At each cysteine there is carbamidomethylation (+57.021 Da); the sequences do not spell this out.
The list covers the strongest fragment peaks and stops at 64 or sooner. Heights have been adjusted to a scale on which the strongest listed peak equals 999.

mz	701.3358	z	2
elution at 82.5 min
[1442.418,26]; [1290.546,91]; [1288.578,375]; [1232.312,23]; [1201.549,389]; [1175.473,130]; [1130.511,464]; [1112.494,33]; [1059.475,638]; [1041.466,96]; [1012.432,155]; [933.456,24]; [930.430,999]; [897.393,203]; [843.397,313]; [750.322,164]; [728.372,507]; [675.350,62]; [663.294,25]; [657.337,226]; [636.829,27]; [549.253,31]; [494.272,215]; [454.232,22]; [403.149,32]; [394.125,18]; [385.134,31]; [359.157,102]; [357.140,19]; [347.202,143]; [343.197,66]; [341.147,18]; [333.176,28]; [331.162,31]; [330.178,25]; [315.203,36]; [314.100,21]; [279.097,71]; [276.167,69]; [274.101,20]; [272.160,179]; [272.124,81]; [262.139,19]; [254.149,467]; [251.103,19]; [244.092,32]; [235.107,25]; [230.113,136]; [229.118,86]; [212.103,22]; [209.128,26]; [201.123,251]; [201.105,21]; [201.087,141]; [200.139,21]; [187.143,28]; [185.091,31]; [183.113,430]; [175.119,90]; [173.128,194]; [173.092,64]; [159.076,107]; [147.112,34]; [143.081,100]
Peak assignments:
- internal-AA, 143.081
- internal-SA, 159.076
- internal-AT, 173.092
- a2, 173.128
- y1, 175.119
- b2-H2O, 183.113
- internal-AE, 201.087
- b2, 201.123
- internal-SAA-H2O, 212.103
- internal-SAA, 230.113
- internal-AY, 235.107
- b3-H2O, 254.149
- internal-AAE, 272.124
- b3, 272.160
- internal-SDA, 274.101
- y2, 276.167
- a4, 315.203
- y3-NH3, 330.178
- b4, 343.197
- y3, 347.202
- internal-SAAE, 359.157
- internal-AESD, 403.149
- b5-H2O, 454.232
- y4, 494.272
- y5, 657.337
- y6, 728.372
- y7, 843.397
- y8, 930.430
- y9-H2O, 1041.466
- y9, 1059.475
- y10-H2O, 1112.494
- y10, 1130.511
- y11, 1201.549
- y12, 1288.578
Call: ISAAESDAYFATR - near certain, 99%
Mods: none; Monoisotopic mass: 1400.6572 Da; Cleavages seen: 12 of 12; From protein: Pyridoxine/pyridoxamine 5'-phosphate oxidase (pdxH, Q6MK45); Protein's organism: Bdellovibrio bacteriovorus; Order not fixed by the main ion series: none
Another precursor seems to contribute: LDYDFSNSEADK/2 at m/z 702.30, with y1 147.112, b2 229.118, y2 262.139, y3 333.176, y5 549.253, y6 663.294, y7 750.322, y8 897.393

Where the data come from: Cleaved with trypsin. Tandem mass spectra were obtained by HCD.